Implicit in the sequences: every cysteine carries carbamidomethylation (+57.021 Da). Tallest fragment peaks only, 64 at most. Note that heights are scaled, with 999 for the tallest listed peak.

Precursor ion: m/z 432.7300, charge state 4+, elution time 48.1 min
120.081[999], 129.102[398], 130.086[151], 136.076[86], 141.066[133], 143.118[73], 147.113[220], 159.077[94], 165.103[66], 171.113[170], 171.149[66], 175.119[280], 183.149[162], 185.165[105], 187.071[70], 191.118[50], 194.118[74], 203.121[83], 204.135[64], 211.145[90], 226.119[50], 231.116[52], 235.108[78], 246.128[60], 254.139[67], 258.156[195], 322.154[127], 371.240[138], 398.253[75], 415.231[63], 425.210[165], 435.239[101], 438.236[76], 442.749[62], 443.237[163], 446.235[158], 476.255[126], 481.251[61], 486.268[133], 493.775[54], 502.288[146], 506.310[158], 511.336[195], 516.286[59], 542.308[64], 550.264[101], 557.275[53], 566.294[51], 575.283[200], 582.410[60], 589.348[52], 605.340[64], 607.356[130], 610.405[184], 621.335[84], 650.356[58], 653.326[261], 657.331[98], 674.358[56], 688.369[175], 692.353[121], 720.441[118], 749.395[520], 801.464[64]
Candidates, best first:
1) TRANVDKVFFDLM[+15.9949]R | 0.99
Modified residues: oxidation on M13
Formula: C76H122N22O22S
Error: +4.9 ppm
Backbone bonds with an ion: 11 of 13
Ions assigned:
120.081[999] <imm. F>, 129.102[398] <unassigned>, 130.086[151] <unassigned>, 136.076[86] <unassigned>, 141.066[133] <unassigned>, 143.118[73] <unassigned>, 147.113[220] <unassigned>, 159.077[94] <unassigned>, 165.103[66] <b3++>, 171.113[170] <unassigned>, 171.149[66] <unassigned>, 175.119[280] <y1>, 183.149[162] <unassigned>, 185.165[105] <unassigned>, 187.071[70] <unassigned>, 191.118[50] <unassigned>, 194.118[74] <unassigned>, 203.121[83] <unassigned>, 204.135[64] <unassigned>, 211.145[90] <unassigned>, 226.119[50] <unassigned>, 231.116[52] <unassigned>, 235.108[78] <unassigned>, 246.128[60] <unassigned>, 254.139[67] <unassigned>, 258.156[195] <b2>, 322.154[127] <y2>, 371.240[138] <y3-CH4SO>, 398.253[75] <unassigned>, 415.231[63] <unassigned>, 425.210[165] <unassigned>, 435.239[101] <y3>, 438.236[76] <unassigned>, 442.749[62] <b8++>, 443.237[163] <b4>, 446.235[158] <unassigned>, 476.255[126] <unassigned>, 481.251[61] <unassigned>, 486.268[133] <y4-CH4SO>, 493.775[54] <unassigned>, 502.288[146] <unassigned>, 506.310[158] <unassigned>, 511.336[195] <unassigned>, 516.286[59] <b9++>, 542.308[64] <b5>, 550.264[101] <y4>, 557.275[53] <unassigned>, 566.294[51] <unassigned>, 575.283[200] <unassigned>, 582.410[60] <unassigned>, 589.348[52] <unassigned>, 605.340[64] <unassigned>, 607.356[130] <unassigned>, 610.405[184] <unassigned>, 621.335[84] <unassigned>, 650.356[58] <unassigned>, 653.326[261] <unassigned>, 657.331[98] <b6>, 674.358[56] <unassigned>, 688.369[175] <unassigned>, 692.353[121] <unassigned>, 720.441[118] <unassigned>, 749.395[520] <unassigned>, 801.464[64] <unassigned>

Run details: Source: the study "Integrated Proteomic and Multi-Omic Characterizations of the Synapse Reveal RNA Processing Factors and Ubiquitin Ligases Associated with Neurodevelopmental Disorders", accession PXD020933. The study covers Homo sapiens and Mus musculus. The study maps the composition of the excitatory synapse by proteomics of postsynaptic density (PSD) preparations from human iPSC-derived induced neurons and third-trimester fetal human cortex. It also maps the interactors of the neurodevelopmental disorder proteins CUL3 and DDX3X by immunoprecipitation from adult mouse cortex, with IgG as control. The digestion used trypsin. Fragmentation by HCD; spectra measured on Q Exactive.